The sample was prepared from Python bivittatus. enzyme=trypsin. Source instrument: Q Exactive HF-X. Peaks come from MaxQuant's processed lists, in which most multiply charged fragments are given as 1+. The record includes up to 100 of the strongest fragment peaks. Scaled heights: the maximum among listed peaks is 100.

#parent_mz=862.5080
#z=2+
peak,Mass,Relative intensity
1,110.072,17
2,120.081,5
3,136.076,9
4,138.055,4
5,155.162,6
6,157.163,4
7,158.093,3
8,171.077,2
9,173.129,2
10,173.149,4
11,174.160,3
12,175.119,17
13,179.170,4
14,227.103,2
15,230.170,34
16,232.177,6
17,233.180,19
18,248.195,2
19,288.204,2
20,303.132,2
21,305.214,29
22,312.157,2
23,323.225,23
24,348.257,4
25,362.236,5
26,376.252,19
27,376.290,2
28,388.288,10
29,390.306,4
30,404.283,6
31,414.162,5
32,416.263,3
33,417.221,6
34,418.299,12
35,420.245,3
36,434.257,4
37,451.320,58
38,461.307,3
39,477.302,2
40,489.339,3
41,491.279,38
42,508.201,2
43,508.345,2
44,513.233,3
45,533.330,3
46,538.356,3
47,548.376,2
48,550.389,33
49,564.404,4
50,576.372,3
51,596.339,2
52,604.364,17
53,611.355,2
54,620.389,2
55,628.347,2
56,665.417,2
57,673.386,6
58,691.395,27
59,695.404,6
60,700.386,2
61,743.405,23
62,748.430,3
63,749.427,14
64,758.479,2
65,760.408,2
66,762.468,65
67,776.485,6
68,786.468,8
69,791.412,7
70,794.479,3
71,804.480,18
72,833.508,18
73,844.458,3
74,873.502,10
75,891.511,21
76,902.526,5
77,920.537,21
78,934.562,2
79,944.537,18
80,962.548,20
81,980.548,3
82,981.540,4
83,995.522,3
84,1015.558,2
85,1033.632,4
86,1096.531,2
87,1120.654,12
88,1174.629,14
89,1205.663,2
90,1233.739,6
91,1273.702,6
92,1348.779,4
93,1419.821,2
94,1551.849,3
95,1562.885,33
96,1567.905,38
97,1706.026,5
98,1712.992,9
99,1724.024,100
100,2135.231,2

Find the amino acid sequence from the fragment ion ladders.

With m/z 862.5080 and charge 2+, the precursor has a neutral mass of 1723.001 Da.

Start at 19.018 (water plus a proton) and follow the y series from the C-terminus:
y1 451.320: +432.302 = K(+304.21)
y2 550.389: +99.069 = V
y3 665.417: +115.028 = D
y4 762.468: +97.051 = P
y5 833.508: +71.040 = A
y6 920.537: +87.029 = S
y7 1033.632: +113.095 = L/I
y8 1120.654: +87.022 = S
y9 1233.739: +113.085 = L/I
Between the last y ion and the whole peptide (MH+): 490.27 = a gap that fits W, or A + D, or E + G, after taking off the terminal +304.21 (order open)

The b series goes from the N-terminus, and its starting value is a proton (1.007):
b1 376.252: +375.245 = A with the terminal +304.21
b2 491.279: +115.027 = D
b3 604.364: +113.085 = L/I
b4 691.395: +87.031 = S
b5 804.480: +113.085 = L/I
b6 891.511: +87.031 = S
b7 962.548: +71.037 = A
b9 1174.629: +212.081 = a gap that fits D + P (order open)
b10 1273.702: +99.073 = V
From the end of the b ladder to the whole peptide (MH+, less water): 432.30 = K(+304.21)

The assignment is [TMTpro]-ADISISAPDVK[TMTpro], and calculation gives its mass as 1723.001 Da. The mass differences alone cannot distinguish L from I.

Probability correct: 99%
Identified fragments: 451.320 [y1]; 550.389 [y2]; 665.417 [y3]; 762.468 [y4]; 833.508 [y5]; 920.537 [y6]; 1033.632 [y7]; 1120.654 [y8]; 1233.739 [y9]; 376.252 [b1]; 491.279 [b2]; 604.364 [b3]; 691.395 [b4]; 804.480 [b5]; 891.511 [b6]; 962.548 [b7]; 1174.629 [b9]; 1273.702 [b10]; 902.526 [y6-H2O]; 673.386 [b4-H2O]; 786.468 [b5-H2O]; 873.502 [b6-H2O]; 944.537 [b7-H2O]; 348.257 [a1]; 576.372 [a3]; 776.485 [a5]; 312.157 [int PDV]; 305.214 [intact tag]